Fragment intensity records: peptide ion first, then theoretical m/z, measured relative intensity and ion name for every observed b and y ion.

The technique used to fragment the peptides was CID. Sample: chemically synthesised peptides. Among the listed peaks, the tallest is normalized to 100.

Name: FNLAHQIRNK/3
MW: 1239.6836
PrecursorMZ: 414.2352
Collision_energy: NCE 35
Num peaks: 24
131.081 1 y2++
147.113 1 y1+
209.132 2 y3++
261.156 1 y2+
262.119 41 b2+
265.674 1 y4++
292.153 1 b5++
329.703 5 y5++
356.182 1 b6++
375.203 9 b3+
398.233 29 y6++
417.257 1 y3+
433.751 61 y7++
446.240 2 b4+
490.293 100 y8++
490.775 75 b8++
530.341 7 y4+
547.315 73 y9++
547.796 73 b9++
583.299 2 b5+
658.399 3 y5+
711.357 1 b6+
795.458 1 y6+
824.441 1 b7+

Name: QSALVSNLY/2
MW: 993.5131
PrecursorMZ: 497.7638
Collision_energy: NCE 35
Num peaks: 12
182.081 75 y1+
287.135 6 b3+
295.165 21 y2+
400.219 11 b4+
409.208 11 y3+
586.320 16 b6+
595.309 3 y5+
700.362 28 b7+
708.393 5 y6+
779.430 2 y7+
813.446 100 b8+
866.462 3 y8+

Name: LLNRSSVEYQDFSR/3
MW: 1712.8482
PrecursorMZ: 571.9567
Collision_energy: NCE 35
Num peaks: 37
175.119 2 y1+
205.113 1 y3++
227.175 8 b2+
249.163 1 b4++
262.151 15 y2+
326.656 10 y5++
336.195 1 b6++
341.218 1 b3+
385.730 10 b7++
408.188 53 y6++
409.219 37 y3+
450.251 36 b8++
472.709 13 y7++
497.319 5 b4+
524.246 98 y4+
531.783 36 b9++
565.759 2 y9++
584.352 3 b5+
595.812 30 b10++
609.275 2 y10++
652.305 76 y5+
653.325 61 b11++
671.383 14 b6+
687.326 3 y11++
726.859 10 b12++
744.347 100 y12++
770.376 49 b13++
770.452 49 b7+
800.889 7 y13++
815.368 59 y6+
899.495 54 b8+
944.411 23 y7+
1043.479 1 y8+
1062.558 9 b9+
1130.511 1 y9+
1190.616 1 b10+
1305.643 1 b11+

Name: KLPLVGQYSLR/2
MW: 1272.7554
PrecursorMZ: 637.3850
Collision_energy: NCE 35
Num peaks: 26
242.186 5 b2+
276.199 1 b5++
288.203 1 y2+
339.239 1 b3+
362.193 1 y6++
375.235 2 y3+
411.727 1 y7++
450.271 1 b8++
452.323 1 b4+
468.269 1 y8++
516.795 100 y9++
538.298 4 y4+
550.329 1 b10++
551.392 5 b5+
573.338 34 y10++
608.413 1 b6+
666.357 3 y5+
723.378 32 y6+
736.472 1 b7+
822.447 25 y7+
899.535 1 b8+
935.531 6 y8+
986.567 1 b9+
1032.584 68 y9+
1099.651 2 b10+
1145.668 5 y10+

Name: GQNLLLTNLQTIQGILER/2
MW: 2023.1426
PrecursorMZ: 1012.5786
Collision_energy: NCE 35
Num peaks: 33
300.130 1 b3+
304.162 4 y2+
413.214 10 b4+
417.246 64 y3+
526.298 18 b5+
529.304 4 y9++
530.330 14 y4+
587.351 49 y5+
639.382 37 b6+
693.391 6 y12++
715.410 100 y6+
740.430 18 b7+
806.475 21 y14++
828.494 55 y7+
854.473 24 b8+
863.017 5 y15++
920.039 22 y16++
929.541 55 y8+
967.557 89 b9+
1057.600 49 y9+
1095.616 22 b10+
1170.684 34 y10+
1196.663 9 b11+
1284.727 44 y11+
1309.747 27 b12+
1385.775 68 y12+
1437.806 12 b13+
1494.828 9 b14+
1498.859 52 y13+
1607.911 35 b15+
1611.943 18 y14+
1720.996 5 b16+
1850.038 8 b17+

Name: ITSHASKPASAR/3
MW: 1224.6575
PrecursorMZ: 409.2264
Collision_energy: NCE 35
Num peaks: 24
167.098 1 y3++
175.119 4 y1+
215.139 9 b2+
220.119 1 b4++
246.156 5 y2+
251.143 41 y5++
255.637 1 b5++
315.190 21 y6++
333.188 14 y3+
358.706 3 y7++
363.201 25 b7++
394.225 30 y8++
404.225 43 y4+
439.230 2 b4+
462.754 23 y9++
490.762 9 b10++
501.278 29 y5+
506.270 100 y10++
510.267 4 b5+
526.280 8 b11++
556.794 46 y11++
716.405 1 y7+
725.394 12 b7+
787.442 2 y8+

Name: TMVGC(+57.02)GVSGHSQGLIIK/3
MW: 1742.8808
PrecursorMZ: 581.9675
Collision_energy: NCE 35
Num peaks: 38
187.144 1 y3++
233.095 23 b2+
260.197 1 y2+
272.197 1 y5++
332.164 6 b3+
336.226 1 y6++
373.281 1 y3+
379.742 1 y7++
389.185 1 b4+
448.272 1 y8++
476.782 3 y9++
486.365 1 y4+
493.713 1 b10++
520.298 6 y10++
537.229 1 b11++
543.386 1 y5+
549.216 2 b5+
598.343 7 y12++
601.258 1 b12++
606.237 1 b6+
671.445 1 y6+
678.359 11 y13++
705.306 1 b7+
706.869 100 y14++
742.853 1 b15++
758.477 4 y7+
792.338 1 b8+
799.395 1 b16++
821.924 4 y16++
849.359 1 b9+
895.536 1 y8+
952.557 1 y9+
986.418 1 b10+
1039.589 1 y10+
1138.658 1 y11+
1195.679 1 y12+
1258.530 1 b13+
1371.614 1 b14+

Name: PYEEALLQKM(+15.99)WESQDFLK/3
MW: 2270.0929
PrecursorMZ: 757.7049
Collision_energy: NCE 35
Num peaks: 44
260.197 1 y2+
261.123 7 b2+
369.195 1 y6++
390.166 9 b3+
407.265 9 y3+
519.209 9 b4+
522.292 4 y4+
526.756 1 y8++
536.787 1 b9++
590.246 10 b5+
600.274 5 y9++
610.305 7 b10++
650.351 5 y5+
664.321 20 y10++
703.330 27 b6+
703.345 27 b11++
728.350 13 y11++
737.383 29 y6+
767.866 3 b12++
784.893 23 y12++
816.414 12 b7+
841.435 23 y13++
866.425 20 y7+
875.411 3 b14++
876.953 25 y14++
932.925 10 b15++
941.474 30 y15++
944.472 11 b8+
1005.996 100 y16++
1006.459 100 b16++
1052.505 18 y8+
1063.001 2 b17++
1072.567 9 b9+
1087.527 38 y17++
1199.540 9 y9+
1219.603 2 b10+
1327.635 2 y10+
1405.682 1 b11+
1455.694 1 y11+
1534.725 1 b12+
1568.778 1 y12+
1621.757 1 b13+
1749.815 1 b14+
1752.899 1 y14+

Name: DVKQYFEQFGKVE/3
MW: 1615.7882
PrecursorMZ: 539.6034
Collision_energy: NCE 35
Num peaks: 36
172.102 1 b3++
188.116 1 y3++
215.103 11 b2+
236.132 1 b4++
247.129 8 y2+
290.160 6 y5++
317.663 1 b5++
343.198 3 b3+
354.190 21 y6++
375.224 3 y3+
391.198 11 b6++
418.711 11 y7++
432.245 92 y4+
455.719 37 b7++
471.256 3 b4+
492.245 12 y8++
519.748 82 b8++
573.777 3 y9++
579.314 100 y5+
593.282 39 b9++
621.793 2 b10++
634.320 17 b5+
637.806 8 y10++
701.854 38 y11++
707.372 27 y6+
735.375 48 b12++
751.388 1 y12++
781.388 20 b6+
836.415 8 y7+
910.430 18 b7+
983.483 1 y8+
1038.489 7 b8+
1185.557 1 b9+
1242.579 1 b10+
1274.605 1 y10+
1370.674 1 b11+

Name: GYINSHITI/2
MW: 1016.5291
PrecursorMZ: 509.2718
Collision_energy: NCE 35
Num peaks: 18
221.092 36 b2+
233.150 28 y2+
242.150 1 y4++
334.176 25 b3+
346.234 5 y3+
393.201 15 b7++
399.229 53 y7++
443.725 57 b8++
448.219 7 b4+
480.761 11 y8++
483.293 10 y4+
535.251 2 b5+
570.325 19 y5+
672.310 11 b6+
684.367 91 y6+
785.394 49 b7+
797.452 62 y7+
886.442 100 b8+

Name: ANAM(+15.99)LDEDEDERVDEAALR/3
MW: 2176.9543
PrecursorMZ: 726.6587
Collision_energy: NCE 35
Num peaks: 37
257.124 4 b3+
280.164 1 y5++
288.203 1 y2+
359.240 1 y3+
387.211 6 y7++
404.160 5 b4+
430.277 2 y4+
465.262 3 y8++
517.244 7 b5+
529.783 16 y9++
559.320 5 y5+
587.297 6 y10++
632.271 4 b6+
651.818 11 y11++
674.347 6 y6+
703.280 15 b12++
709.331 23 y12++
752.815 2 b13++
761.313 2 b7+
773.853 29 y13++
810.328 2 b14++
831.366 100 y14++
874.849 1 b15++
876.340 2 b8+
887.908 100 y15++
910.368 1 b16++
929.516 3 y8+
945.887 1 b17++
961.426 64 y16++
996.944 66 y17++
1002.429 1 b18++
1005.383 1 b9+
1053.966 1 y18++
1058.559 1 y9+
1120.410 3 b10+
1249.453 1 b11+
1405.554 1 b12+

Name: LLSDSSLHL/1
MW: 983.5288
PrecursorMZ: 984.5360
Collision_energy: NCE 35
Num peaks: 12
314.207 1 b3+
382.245 4 y3+
429.234 1 b4+
469.277 5 y4+
516.266 1 b5+
556.309 19 y5+
603.298 7 b6+
671.336 7 y6+
716.383 9 b7+
758.368 17 y7+
853.441 100 b8+
871.452 19 y8+